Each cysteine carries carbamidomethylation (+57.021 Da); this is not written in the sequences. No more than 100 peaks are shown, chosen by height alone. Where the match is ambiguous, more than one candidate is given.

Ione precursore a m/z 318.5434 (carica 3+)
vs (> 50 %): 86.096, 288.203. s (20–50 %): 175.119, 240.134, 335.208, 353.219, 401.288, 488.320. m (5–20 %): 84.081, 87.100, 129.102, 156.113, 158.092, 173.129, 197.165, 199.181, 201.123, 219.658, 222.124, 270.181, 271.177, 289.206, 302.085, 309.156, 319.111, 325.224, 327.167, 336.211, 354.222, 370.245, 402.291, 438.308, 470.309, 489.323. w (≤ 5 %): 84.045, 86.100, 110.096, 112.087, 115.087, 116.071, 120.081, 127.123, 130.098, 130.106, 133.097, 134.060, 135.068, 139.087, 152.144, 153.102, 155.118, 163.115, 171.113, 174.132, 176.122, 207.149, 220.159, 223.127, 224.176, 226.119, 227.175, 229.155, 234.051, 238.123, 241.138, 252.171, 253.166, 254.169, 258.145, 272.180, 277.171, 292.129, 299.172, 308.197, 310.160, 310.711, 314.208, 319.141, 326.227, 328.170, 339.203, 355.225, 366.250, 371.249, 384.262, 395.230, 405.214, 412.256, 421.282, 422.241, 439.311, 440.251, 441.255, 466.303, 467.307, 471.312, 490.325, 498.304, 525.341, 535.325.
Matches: {"(pyro)-EKLISLIR": 0.99}
Mods: cyclisation to pyroglutamate on the N-terminus | Formula: C44H80N12O11 | Error: +1.5 ppm | Backbone bonds with an ion: 6 of 7
Labelled peaks: 84.05 = a1 | 84.08 = imm K-NH3 | 86.10 = imm L/I | 87.10 = imm L/I 13C | 112.09 = imm R-NH3 | 158.09 = y1-NH3 | 173.13 = int. IS-CO | 174.13 = int. IS-CO 13C | 175.12 = y1 | 176.12 = y1 13C | 199.18 = int. LI-CO | 201.12 = int. IS | 222.12 = b2-H2O | 223.13 = b2-H2O 13C | 227.18 = int. LI | 240.13 = b2 | 241.14 = b2 13C | 271.18 = y2-NH3 | 272.18 = y2-NH3 13C | 277.17 = b5^2+ | 288.20 = y2 | 289.21 = y2 13C | 314.21 = int. LIS | 325.22 = a3 | 326.23 = a3 13C | 335.21 = b3-H2O | 336.21 = b3-H2O 13C | 353.22 = b3 | 354.22 = b3 13C | 355.23 = b3 13C2 | 384.26 = y3-NH3 | 401.29 = y3 | 402.29 = y3 13C | 438.31 = a4 | 439.31 = a4 13C | 466.30 = b4 | 467.31 = b4 13C | 470.31 = y4-H2O | 471.31 = y4-H2O 13C | 488.32 = y4 | 489.32 = y4 13C | 490.33 = y4 13C2 | 535.33 = b5-H2O

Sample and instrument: Sample organism: Borreliella burgdorferi. Experimental condition: run type: fraction series; strain: B31-5A4; extract: total proteome, high pH reversed-phase fractionation; fraction: fraction 12.